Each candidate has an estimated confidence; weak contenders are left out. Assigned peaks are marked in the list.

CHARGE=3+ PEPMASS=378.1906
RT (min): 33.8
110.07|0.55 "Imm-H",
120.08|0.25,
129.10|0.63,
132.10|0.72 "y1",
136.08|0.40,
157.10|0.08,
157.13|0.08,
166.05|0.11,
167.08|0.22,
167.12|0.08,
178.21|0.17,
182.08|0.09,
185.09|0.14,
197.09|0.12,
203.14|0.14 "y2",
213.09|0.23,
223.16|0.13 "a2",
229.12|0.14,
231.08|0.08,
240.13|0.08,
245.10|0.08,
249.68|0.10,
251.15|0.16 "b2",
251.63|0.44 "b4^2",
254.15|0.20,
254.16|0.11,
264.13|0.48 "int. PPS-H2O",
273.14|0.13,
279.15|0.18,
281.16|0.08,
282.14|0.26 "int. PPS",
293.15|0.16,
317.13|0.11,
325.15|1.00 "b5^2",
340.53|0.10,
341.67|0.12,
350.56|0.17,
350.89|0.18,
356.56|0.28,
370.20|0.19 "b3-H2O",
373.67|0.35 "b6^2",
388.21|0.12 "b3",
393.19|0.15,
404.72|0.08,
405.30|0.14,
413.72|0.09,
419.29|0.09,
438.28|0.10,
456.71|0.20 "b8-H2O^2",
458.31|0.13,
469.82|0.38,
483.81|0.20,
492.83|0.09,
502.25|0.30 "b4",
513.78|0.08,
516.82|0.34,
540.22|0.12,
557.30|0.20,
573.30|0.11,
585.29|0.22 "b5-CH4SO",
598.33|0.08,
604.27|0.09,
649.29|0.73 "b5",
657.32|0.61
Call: HLHNM[+15.9949]PPSAL
How sure: 0.99
PTMs: oxidation on M5
Elemental formula: C49H77N15O14S
Monoisotopic mass: 1131.5495 Da
Precursor mass error: +0.4 ppm
Backbone bonds with an ion: 7 of 9
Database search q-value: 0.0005
From protein: Myocyte-specific enhancer factor 2C (MEF2C, Q06413)
Organism: Homo sapiens
Neutral mass: 1131.550 Da

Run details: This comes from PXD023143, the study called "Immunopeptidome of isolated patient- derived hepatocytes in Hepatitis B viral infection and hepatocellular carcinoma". Sample origin: Homo sapiens. Conditions of this sample: extract: HLA-I bound peptides (immunoprecipitation). Protease treatment was omitted before the peptides were measured. Instrument: Orbitrap Fusion Lumos; fragmentation: HCD.